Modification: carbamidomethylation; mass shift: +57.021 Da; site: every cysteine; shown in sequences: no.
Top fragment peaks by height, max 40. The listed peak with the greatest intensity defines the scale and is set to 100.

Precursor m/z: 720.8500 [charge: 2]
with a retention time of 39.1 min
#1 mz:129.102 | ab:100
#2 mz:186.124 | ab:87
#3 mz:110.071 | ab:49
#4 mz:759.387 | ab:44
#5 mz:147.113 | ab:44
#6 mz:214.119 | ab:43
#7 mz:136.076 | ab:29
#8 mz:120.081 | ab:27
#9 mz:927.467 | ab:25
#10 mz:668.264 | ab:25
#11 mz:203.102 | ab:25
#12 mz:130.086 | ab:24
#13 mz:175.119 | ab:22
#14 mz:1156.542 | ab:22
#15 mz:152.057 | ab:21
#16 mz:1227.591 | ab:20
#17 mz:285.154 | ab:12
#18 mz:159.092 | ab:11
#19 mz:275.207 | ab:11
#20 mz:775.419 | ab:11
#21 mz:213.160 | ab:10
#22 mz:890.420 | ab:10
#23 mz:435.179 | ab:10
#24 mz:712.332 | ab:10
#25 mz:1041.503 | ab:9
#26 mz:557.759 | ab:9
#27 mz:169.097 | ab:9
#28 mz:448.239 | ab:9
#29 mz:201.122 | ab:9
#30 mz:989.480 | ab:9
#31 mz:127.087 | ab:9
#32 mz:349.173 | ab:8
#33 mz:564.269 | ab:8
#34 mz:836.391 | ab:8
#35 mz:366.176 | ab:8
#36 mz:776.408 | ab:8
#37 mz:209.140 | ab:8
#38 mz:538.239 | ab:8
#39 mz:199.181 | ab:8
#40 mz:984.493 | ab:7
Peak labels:
129.102,y1-H2O
130.086,y1-NH3
147.113,y1
169.097,int PA
186.124,a2
214.119,b2
285.154,b3
349.173,y3
448.239,y4
712.332,precursor-NH3^2
759.387,y7
927.467,y9
984.493,y10
1041.503,y11
1156.542,y12
1227.591,y13
Interpretation: NVAN[Deamidated]GGPAPDVVSDK (0.99)
Calculated monoisotopic mass: 1439.6892 Da
Source protein: Phosphoglucomutase-like protein 5 (PGM5, Q15124)
Position in protein: 137-151
Measured neutral mass: 1439.685 Da

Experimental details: The sample was prepared from Homo sapiens. Conditions of this sample: material: saphenous vein tissue; clinical group: varicose vein; extract: 0.5 M NaCl extract. Fragmentation = HCD.